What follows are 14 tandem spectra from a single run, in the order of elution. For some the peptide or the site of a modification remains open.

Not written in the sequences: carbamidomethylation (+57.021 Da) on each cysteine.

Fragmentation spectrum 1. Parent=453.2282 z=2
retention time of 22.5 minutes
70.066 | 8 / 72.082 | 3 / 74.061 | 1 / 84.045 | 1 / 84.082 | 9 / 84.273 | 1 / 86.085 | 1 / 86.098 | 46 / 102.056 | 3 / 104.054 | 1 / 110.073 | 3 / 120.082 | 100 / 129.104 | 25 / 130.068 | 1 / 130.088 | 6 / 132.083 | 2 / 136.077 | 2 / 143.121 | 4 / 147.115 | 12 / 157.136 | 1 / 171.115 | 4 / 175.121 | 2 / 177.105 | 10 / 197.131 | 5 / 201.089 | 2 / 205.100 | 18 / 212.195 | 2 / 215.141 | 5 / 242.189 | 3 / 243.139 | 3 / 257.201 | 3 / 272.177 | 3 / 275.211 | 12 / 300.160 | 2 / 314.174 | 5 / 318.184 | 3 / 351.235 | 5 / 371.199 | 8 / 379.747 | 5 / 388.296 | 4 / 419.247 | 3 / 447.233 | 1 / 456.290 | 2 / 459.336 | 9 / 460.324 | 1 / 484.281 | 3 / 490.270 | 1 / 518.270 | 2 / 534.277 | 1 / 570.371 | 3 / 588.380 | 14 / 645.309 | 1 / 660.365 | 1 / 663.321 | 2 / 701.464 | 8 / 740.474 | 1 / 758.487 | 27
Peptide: EIEDFPR (likely)
Peak identities: {"y1": 175.121, "y2": 272.177, "y3": 419.247, "y4": 534.277, "y5": 663.321, "b2": 243.139, "y5-H2O": 645.309, "a1": 102.056, "a2": 215.141, "P immonium": 70.066, "E-H2O immonium": 84.045, "L/I immonium": 86.098, "F immonium": 120.082}

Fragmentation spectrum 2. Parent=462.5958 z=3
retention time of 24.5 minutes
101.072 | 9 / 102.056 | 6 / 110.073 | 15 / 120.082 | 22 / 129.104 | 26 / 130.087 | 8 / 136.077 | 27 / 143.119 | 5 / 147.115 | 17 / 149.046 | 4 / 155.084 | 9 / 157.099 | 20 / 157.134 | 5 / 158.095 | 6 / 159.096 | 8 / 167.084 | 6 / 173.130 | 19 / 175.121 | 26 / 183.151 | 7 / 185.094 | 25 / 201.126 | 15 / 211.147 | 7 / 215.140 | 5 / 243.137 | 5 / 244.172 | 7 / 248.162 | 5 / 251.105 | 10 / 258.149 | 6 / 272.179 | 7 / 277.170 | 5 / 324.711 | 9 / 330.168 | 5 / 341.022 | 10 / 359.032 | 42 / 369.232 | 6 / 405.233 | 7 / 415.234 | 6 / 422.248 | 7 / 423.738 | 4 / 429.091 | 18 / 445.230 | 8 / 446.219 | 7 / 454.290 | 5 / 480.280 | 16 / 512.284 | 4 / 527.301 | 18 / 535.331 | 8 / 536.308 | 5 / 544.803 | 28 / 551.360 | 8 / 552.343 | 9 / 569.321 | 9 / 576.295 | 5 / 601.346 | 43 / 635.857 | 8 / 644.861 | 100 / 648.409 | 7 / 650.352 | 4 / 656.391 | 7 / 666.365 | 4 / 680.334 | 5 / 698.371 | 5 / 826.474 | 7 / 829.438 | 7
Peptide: PSIEIYRPPASR (confident)
Modifications: none; Share of listed intensity explained: 50%; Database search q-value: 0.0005; Taxon: Homo sapiens
Peak identities: {"y1": 175.121, "y5": 527.301, "y7(2+)": 423.738, "y8(2+)": 480.280, "y9(2+)": 544.803, "y10(2+)": 601.346, "y11(2+)": 644.861, "b2": 185.094, "y1-NH3": 158.095, "y7-NH3": 829.438, "y11-H2O(2+)": 635.857, "b2-H2O": 167.084, "a2": 157.099, "internal SI-CO": 173.130, "internal SI": 201.126, "internal IE-CO": 215.140, "internal IE": 243.137, "internal SIE": 330.168, "E immonium": 102.056, "Y immonium": 136.077}

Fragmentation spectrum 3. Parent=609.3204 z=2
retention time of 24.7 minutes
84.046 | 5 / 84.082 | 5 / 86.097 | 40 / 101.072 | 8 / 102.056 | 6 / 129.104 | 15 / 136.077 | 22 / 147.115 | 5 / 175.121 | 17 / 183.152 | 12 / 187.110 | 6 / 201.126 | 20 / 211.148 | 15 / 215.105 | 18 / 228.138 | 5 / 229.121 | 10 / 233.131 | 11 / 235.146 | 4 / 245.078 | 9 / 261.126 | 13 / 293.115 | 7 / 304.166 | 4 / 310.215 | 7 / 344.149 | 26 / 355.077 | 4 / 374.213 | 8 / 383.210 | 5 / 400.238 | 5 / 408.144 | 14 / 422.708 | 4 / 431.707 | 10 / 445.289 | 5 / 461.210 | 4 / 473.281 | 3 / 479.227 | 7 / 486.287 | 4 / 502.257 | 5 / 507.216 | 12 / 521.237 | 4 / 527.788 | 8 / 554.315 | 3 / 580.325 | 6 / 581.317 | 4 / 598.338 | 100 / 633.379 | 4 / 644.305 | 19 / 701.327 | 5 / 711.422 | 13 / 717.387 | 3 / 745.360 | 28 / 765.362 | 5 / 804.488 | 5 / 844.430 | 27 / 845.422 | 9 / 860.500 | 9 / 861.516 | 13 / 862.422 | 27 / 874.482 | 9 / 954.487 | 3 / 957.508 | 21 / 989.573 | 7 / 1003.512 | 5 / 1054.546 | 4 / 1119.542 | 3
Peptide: YPLVTPNEER (confident)
Modifications: none; Share of listed intensity explained: 35%; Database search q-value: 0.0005; Taxon: Homo sapiens
Peak identities: {"y1": 175.121, "y2": 304.166, "y5": 644.305, "y6": 745.360, "y7": 844.430, "y7(2+)": 422.708, "y8": 957.508, "y9": 1054.546, "y9(2+)": 527.788, "b2": 261.126, "b3": 374.213, "b4": 473.281, "a2": 233.131, "a4": 445.289, "internal PLV": 310.215, "E-H2O immonium": 84.046, "L/I immonium": 86.097, "E immonium": 102.056, "Y immonium": 136.077}

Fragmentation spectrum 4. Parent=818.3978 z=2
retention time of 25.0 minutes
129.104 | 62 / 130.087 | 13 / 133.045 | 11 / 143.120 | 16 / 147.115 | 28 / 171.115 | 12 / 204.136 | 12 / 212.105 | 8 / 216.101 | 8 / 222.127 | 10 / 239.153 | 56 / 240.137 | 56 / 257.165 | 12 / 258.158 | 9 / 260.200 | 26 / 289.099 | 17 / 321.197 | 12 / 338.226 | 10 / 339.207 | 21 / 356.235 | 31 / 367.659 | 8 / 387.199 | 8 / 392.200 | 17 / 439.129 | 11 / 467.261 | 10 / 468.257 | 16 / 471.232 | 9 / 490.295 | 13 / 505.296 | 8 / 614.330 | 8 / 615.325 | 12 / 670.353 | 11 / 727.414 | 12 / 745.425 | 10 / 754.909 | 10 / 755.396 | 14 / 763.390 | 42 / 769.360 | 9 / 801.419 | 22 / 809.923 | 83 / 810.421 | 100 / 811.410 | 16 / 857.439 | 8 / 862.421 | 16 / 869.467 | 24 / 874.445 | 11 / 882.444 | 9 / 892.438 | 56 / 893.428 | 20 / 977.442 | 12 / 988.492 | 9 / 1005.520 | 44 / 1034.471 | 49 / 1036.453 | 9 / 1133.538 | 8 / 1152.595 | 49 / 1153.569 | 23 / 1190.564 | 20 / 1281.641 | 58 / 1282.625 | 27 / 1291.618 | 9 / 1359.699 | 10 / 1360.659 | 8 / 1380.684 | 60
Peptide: GISSTGVGDGGNELGMGK (confident)
Modifications: none; Share of listed intensity explained: 23%; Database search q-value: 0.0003; Taxon: Homo sapiens
Peak identities: {"y1": 147.115, "y2": 204.136, "y4": 392.200, "y9": 862.421, "y10": 977.442, "y11": 1034.471, "y12": 1133.538, "y13": 1190.564, "y14": 1291.618, "b2": 171.115, "y1-H2O": 129.104, "y1-NH3": 130.087, "b3-H2O": 240.137, "a2": 143.120}

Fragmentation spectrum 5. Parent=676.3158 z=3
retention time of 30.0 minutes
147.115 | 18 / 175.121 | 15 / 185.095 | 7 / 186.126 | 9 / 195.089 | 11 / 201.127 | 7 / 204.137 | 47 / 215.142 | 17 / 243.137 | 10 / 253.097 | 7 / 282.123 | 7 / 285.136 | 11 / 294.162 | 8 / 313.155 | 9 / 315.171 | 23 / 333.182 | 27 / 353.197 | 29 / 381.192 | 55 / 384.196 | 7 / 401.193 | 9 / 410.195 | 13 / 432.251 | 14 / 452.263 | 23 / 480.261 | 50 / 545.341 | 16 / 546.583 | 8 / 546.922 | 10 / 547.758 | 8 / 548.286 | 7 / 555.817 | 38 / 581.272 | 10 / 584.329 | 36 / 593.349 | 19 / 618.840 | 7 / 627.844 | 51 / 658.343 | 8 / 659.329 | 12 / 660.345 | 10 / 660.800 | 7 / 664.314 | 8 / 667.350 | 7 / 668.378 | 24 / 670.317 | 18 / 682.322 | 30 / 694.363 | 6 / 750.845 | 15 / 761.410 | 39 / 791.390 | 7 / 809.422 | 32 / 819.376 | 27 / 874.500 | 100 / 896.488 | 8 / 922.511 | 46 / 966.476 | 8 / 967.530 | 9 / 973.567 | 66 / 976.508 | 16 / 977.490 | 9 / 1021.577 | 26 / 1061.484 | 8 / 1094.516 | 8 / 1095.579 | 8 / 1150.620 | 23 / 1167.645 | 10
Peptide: ELFHYQDGAFHTEYNR (probable)
Modifications: none; Share of listed intensity explained: 18%; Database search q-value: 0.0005; Taxon: Homo sapiens
Peak identities: {"y1": 175.121, "y4": 581.272, "y5": 682.322, "y6": 819.376, "y6(2+)": 410.195, "y9": 1094.516, "y9(2+)": 547.758, "y12(2+)": 750.845, "y13(3+)": 546.583, "b2": 243.137, "b9": 1061.484, "y5-H2O": 664.314, "y6-H2O(2+)": 401.193, "y11-NH3(2+)": 660.800, "a2": 215.142, "precursor-H2O(3+)": 670.317, "y13(3+) 13C": 546.922}

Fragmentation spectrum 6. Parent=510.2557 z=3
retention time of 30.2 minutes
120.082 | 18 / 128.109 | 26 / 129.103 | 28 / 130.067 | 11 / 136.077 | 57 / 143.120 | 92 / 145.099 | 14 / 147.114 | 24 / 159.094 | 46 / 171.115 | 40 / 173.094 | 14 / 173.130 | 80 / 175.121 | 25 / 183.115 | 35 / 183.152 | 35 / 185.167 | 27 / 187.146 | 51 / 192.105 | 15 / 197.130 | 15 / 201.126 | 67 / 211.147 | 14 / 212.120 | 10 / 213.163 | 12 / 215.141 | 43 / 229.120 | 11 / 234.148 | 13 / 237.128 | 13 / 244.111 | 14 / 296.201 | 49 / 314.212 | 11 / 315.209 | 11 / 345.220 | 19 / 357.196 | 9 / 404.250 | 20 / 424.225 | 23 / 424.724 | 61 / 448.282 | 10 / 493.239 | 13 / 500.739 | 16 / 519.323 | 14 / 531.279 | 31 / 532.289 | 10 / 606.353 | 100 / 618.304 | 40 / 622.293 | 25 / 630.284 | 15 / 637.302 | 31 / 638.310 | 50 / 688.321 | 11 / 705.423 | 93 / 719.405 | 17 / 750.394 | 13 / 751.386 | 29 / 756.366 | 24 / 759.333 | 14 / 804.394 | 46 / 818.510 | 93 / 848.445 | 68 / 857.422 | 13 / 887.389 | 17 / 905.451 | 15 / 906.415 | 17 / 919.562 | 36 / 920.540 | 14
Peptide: ATLGWLQEHACSR (probable)
Modifications: only the fixed ones; Share of listed intensity explained: 10%; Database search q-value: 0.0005; Taxon: Homo sapiens
Peak identities: {"y1": 175.121, "y5": 630.284, "y6": 759.333, "y7": 887.389, "y8(2+)": 500.739, "y10(2+)": 622.293, "b2": 173.094, "a2": 145.099, "W immonium": 159.094}

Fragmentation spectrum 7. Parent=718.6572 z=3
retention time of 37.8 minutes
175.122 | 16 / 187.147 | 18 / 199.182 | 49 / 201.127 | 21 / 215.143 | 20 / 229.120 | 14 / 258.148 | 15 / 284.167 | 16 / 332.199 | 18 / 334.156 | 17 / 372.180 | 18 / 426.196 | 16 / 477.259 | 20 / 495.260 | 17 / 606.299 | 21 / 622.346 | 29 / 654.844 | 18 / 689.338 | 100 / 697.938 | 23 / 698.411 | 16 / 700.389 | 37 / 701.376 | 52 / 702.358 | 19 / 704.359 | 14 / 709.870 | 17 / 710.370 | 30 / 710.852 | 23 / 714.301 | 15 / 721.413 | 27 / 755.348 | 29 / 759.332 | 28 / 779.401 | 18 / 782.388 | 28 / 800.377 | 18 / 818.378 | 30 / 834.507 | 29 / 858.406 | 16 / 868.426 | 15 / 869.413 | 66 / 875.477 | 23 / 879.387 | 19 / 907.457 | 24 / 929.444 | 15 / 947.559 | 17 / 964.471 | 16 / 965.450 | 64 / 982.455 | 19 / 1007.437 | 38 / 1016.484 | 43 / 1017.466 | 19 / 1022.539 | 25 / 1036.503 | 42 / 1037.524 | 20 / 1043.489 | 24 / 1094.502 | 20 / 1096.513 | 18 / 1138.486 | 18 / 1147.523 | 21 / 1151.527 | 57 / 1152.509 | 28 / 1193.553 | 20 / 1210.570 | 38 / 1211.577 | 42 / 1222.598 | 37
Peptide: FSHEGSSFQMFSSEAYGQK (probable)
Modifications: none; Share of listed intensity explained: 18%; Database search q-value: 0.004; Taxon: Homo sapiens
Peak identities: {"y3": 332.199, "y4": 495.260, "y8": 869.413, "y9": 1016.484, "y10": 1147.523, "y13(2+)": 755.348, "b9": 1007.437, "b10": 1138.486, "y2-NH3": 258.148, "y15-H2O(2+)": 818.378, "b7-H2O": 714.301}

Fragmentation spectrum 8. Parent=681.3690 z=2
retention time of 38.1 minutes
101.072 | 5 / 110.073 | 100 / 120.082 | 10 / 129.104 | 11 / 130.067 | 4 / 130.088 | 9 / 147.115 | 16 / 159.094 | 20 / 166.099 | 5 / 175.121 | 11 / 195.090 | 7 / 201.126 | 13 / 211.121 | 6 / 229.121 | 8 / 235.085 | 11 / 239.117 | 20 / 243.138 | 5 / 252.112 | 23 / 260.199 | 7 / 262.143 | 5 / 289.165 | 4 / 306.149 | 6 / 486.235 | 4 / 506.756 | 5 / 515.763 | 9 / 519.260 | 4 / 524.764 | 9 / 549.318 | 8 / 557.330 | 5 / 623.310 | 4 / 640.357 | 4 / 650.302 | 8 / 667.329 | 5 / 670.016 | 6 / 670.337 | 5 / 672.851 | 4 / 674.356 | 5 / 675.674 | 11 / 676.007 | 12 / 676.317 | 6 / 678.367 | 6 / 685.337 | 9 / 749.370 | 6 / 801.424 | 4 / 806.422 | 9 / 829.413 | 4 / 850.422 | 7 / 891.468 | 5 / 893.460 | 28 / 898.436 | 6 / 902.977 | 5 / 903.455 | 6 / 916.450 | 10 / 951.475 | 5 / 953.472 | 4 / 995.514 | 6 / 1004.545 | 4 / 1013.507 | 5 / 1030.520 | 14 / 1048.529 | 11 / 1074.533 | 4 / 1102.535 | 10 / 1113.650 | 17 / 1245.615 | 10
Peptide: RDVDETISWIK (likely)
Peak identities: {"y1": 147.115, "y2": 260.199, "b4": 486.235, "b7": 829.413, "b8": 916.450, "b9": 1102.535, "y1-H2O": 129.104, "y1-NH3": 130.088, "b8-H2O": 898.436, "a7": 801.424, "a9": 1074.533, "precursor-NH3(2+)": 672.851, "W immonium": 159.094}

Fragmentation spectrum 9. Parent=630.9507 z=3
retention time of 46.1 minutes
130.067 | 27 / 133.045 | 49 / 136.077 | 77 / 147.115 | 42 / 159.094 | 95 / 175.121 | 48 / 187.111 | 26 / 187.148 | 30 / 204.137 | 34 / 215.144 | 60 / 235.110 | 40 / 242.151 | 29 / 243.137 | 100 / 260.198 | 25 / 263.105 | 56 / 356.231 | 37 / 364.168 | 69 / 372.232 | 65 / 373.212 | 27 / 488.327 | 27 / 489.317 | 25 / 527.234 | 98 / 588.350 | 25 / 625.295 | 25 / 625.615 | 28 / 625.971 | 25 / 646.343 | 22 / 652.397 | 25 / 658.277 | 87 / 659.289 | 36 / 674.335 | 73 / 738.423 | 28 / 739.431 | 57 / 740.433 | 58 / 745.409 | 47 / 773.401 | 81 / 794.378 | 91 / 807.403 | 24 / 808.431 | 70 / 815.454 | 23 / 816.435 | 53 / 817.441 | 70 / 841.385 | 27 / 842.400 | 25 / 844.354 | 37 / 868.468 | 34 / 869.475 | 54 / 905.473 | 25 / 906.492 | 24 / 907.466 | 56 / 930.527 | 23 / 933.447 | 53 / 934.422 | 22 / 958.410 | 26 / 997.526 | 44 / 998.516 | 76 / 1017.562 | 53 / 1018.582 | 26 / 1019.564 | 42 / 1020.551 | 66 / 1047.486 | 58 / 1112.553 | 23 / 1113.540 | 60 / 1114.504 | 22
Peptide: SGERPFVCNWMYCGK (confident)
Modifications: only the fixed ones; Share of listed intensity explained: 33%; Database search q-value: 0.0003; Taxon: Homo sapiens
Peak identities: {"y1": 147.115, "y2": 204.137, "y3": 364.168, "y4": 527.234, "y5": 658.277, "y6": 844.354, "y7": 958.410, "b6": 674.335, "b7": 773.401, "b8": 933.447, "b9": 1047.486, "y2-NH3": 187.111, "a6": 646.343, "a7": 745.409, "C(cam) immonium": 133.045, "Y immonium": 136.077, "W immonium": 159.094}

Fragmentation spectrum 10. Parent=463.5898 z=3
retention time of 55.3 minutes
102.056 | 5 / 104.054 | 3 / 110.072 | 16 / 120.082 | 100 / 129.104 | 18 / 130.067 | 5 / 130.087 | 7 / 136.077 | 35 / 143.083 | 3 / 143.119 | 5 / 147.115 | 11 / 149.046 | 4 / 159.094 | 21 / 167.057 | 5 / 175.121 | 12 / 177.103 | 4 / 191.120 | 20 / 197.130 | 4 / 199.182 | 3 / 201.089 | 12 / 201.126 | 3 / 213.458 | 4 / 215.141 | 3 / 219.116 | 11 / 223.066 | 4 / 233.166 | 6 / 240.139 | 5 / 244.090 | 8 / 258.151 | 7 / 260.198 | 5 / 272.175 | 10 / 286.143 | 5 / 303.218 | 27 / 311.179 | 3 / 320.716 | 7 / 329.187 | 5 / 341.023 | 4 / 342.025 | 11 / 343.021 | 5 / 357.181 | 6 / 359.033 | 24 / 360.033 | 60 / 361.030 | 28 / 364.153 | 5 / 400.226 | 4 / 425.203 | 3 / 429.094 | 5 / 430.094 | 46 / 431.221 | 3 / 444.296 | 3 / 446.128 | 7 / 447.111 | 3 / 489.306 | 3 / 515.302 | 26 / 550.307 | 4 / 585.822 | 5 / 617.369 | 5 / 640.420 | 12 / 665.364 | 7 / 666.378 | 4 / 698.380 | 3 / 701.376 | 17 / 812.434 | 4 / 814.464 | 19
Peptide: FAADGILWPDKR (confident)
Modifications: none; Share of listed intensity explained: 38%; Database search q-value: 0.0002; Taxon: Homo sapiens
Peak identities: {"y1": 175.121, "y2": 303.218, "y4": 515.302, "y4(2+)": 258.151, "y5": 701.376, "y6": 814.464, "y9(2+)": 550.307, "y10(2+)": 585.822, "b2": 219.116, "a2": 191.120, "internal DGI": 286.143, "internal ADGI": 357.181, "F immonium": 120.082, "W immonium": 159.094}

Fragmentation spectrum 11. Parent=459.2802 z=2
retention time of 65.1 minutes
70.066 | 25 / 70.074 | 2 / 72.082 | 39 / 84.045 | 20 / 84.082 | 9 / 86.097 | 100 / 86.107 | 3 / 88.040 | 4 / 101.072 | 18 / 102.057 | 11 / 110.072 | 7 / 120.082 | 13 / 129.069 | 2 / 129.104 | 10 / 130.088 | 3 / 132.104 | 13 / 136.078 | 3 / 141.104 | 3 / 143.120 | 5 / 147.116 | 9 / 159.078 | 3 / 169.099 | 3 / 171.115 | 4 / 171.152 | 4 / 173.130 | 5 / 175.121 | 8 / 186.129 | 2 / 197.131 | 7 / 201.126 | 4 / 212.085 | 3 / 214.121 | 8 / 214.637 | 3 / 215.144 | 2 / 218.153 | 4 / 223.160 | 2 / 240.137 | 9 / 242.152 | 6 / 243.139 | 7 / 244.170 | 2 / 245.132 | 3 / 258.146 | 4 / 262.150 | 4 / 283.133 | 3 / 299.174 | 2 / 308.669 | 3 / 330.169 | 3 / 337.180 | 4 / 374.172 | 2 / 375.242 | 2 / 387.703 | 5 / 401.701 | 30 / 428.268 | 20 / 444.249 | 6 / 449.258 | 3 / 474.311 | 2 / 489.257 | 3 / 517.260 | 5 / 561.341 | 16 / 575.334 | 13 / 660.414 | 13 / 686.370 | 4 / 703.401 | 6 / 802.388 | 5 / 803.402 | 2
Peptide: ASVVSVISR (confident)
Modifications: none; Share of listed intensity explained: 38%; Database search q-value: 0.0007; Taxon: Homo sapiens
Peak identities: {"y1": 175.121, "y2": 262.150, "y3": 375.242, "y4": 474.311, "y5": 561.341, "y6": 660.414, "b2": 159.078, "b3": 258.146, "b5": 444.249, "y2-NH3": 245.132, "b3-H2O": 240.137, "V immonium": 72.082, "L/I immonium": 86.097}

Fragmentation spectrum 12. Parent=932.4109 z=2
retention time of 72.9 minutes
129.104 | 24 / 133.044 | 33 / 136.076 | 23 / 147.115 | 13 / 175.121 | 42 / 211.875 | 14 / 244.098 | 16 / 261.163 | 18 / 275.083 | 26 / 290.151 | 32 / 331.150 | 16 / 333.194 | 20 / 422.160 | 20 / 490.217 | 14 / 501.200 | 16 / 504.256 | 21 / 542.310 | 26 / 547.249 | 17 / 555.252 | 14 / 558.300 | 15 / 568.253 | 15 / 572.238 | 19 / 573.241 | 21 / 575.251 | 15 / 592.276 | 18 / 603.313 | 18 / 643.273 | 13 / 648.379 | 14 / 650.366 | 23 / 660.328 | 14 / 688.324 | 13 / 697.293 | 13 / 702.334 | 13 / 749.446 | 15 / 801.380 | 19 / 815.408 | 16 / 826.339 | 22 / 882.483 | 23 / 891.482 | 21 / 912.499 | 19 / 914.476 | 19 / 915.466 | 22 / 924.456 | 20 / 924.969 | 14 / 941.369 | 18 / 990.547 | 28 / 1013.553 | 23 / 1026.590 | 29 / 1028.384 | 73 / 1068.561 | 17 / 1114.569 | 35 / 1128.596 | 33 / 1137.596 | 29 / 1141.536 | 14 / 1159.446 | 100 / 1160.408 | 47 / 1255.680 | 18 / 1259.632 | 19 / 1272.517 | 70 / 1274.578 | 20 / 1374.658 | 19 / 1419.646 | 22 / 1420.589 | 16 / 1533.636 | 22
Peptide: MNDEDMDTYVFAVGTR (probable)
Modifications: none; Share of listed intensity explained: 16%; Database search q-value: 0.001; Taxon: Homo sapiens
Peak identities: {"y1": 175.121, "y3": 333.194, "y6": 650.366, "y7": 749.446, "y8": 912.499, "y9": 1013.553, "y10": 1128.596, "y11": 1259.632, "y12": 1374.658, "Y immonium": 136.076}

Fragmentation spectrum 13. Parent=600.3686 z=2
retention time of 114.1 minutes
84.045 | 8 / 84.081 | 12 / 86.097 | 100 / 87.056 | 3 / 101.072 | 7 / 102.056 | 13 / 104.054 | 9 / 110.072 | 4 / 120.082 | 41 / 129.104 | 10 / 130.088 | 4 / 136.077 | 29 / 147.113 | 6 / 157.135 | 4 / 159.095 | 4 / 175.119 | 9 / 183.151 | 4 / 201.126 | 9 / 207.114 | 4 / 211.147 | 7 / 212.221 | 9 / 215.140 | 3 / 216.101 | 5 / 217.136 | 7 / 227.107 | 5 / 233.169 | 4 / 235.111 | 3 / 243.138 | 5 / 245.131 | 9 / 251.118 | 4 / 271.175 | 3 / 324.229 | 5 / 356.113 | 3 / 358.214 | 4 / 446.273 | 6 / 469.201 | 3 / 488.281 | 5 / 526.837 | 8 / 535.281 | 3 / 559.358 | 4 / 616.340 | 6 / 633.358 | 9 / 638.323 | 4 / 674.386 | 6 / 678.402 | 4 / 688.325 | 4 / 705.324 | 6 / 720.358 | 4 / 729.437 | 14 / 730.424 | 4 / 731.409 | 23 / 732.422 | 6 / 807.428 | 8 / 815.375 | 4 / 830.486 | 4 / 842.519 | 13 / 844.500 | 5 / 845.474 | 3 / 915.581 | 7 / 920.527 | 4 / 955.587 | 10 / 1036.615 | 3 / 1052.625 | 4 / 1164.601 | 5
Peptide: FPLLLQEALR (confident)
Modifications: none; Share of listed intensity explained: 50%; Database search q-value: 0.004; Taxon: Homo sapiens
Peak identities: {"y1": 175.119, "y4": 488.281, "y5": 616.340, "y6": 729.437, "y7": 842.519, "y8": 955.587, "y9(2+)": 526.837, "b2": 245.131, "b3": 358.214, "y2-NH3": 271.175, "a2": 217.136, "internal PL-CO": 183.151, "internal PL": 211.147, "internal PLL": 324.229, "E-H2O immonium": 84.045, "L/I immonium": 86.097, "Q immonium": 101.072, "E immonium": 102.056, "F immonium": 120.082}

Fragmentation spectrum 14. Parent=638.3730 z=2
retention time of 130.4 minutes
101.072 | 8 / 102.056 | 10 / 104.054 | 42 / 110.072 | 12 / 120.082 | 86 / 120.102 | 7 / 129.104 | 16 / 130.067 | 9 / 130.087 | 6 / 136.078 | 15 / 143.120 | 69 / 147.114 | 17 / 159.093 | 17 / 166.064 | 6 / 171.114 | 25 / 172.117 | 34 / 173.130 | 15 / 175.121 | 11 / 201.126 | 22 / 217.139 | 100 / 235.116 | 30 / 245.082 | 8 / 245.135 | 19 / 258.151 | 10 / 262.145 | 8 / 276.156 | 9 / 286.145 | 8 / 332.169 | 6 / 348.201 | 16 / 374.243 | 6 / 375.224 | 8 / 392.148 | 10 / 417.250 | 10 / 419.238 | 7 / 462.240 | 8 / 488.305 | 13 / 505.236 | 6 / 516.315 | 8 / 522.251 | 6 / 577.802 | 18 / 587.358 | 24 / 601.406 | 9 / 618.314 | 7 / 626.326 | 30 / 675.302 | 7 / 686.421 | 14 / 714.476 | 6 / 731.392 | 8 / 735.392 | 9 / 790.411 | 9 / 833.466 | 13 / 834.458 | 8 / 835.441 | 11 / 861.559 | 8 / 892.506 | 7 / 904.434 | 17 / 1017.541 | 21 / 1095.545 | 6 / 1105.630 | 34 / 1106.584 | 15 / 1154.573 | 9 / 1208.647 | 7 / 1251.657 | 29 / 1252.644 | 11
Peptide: AVDEFLLLLDK (confident)
Modifications: none; Share of listed intensity explained: 33%; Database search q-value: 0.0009; Taxon: Homo sapiens
Peak identities: {"y1": 147.114, "y2": 262.145, "y3": 375.224, "y4": 488.305, "y5": 601.406, "y6": 714.476, "y7": 861.559, "y9": 1105.630, "b2": 171.114, "b3": 286.145, "y1-H2O": 129.104, "y1-NH3": 130.087, "a2": 143.120, "a3": 258.151, "internal DEF": 392.148, "internal DEFL": 505.236, "E immonium": 102.056, "F immonium": 120.082}

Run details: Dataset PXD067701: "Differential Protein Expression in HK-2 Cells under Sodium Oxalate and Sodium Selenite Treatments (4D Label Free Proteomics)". The biological source of the sample is Homo sapiens. Human proximal tubular HK-2 cells were exposed to sodium oxalate (with sodium selenite also studied) to investigate oxalate-induced injury and ferroptosis by label-free proteomics. These runs hold untreated HK-2 cells and sodium oxalate-treated cells, three replicates each. Sample details: strain: HK-2; material: cells. The sample was digested using trypsin. Fragmentation by HCD; spectra measured on Q Exactive.